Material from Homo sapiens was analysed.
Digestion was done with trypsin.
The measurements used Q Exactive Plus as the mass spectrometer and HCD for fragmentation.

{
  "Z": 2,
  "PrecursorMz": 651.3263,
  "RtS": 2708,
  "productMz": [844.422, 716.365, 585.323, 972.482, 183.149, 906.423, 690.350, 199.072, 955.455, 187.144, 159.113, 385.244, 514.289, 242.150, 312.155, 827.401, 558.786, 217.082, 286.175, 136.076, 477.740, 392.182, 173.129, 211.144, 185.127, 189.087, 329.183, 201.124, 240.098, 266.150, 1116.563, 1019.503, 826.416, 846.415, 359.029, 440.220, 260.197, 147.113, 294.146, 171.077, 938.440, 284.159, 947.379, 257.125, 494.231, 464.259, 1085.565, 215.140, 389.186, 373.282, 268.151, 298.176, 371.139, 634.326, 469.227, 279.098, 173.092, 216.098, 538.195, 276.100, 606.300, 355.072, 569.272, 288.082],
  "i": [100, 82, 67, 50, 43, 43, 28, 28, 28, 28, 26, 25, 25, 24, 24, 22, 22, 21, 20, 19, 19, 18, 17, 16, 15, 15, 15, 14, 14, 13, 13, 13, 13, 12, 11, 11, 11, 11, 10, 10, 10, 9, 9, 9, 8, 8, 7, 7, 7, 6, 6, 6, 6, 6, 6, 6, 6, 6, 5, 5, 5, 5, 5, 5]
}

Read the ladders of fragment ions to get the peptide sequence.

With m/z 651.3263 and charge 2+, the precursor has a neutral mass of 1300.638 Da.

We read the y series from the C-terminus, starting from water plus a proton (19.018):
y1 185.127: +166.109 = R(+10.01)
y2 286.175: +101.048 = T
y3 385.244: +99.069 = V
y4 514.289: +129.045 = E
y5 585.323: +71.034 = A
y6 716.365: +131.042 = M
y7 844.422: +128.057 = Q
y8 972.482: +128.060 = Q
y9 1085.565: +113.083 = L/I
Delta mass, final y ion to intact peptide (MH+): 216.08 = a gap that could be C + L/I, or D + T, or E + S

From these steps alone: (216.08 Da)LQQMAEVTR[Label:13C(6)15N(4)]. I and L are not distinguished.

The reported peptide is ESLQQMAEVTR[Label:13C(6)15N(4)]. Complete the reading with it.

The gap of 216.08 is ES, calculated 216.075.
Calculated mass 1300.632 Da; observed 1300.638 Da.

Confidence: 0.99
Fragment assignments: int(SL-CO) (173.129) | y1 (185.127) | a2 (189.087) | b2-H2O (199.072) | int(SL) (201.124) | b2 (217.082) | int(LQ) (242.150) | int(QQ) (257.125) | y5-H2O++ (284.159) | y2 (286.175) | b3-H2O (312.155) | int(SLQ) (329.183) | y3 (385.244) | y8-H2O++ (477.740) | y4 (514.289) | y5 (585.323) | y6 (716.365) | y7-H2O (826.416) | y7-NH3 (827.401) | y7 (844.422) | y8-NH3 (955.455) | y8 (972.482) | y9 (1085.565)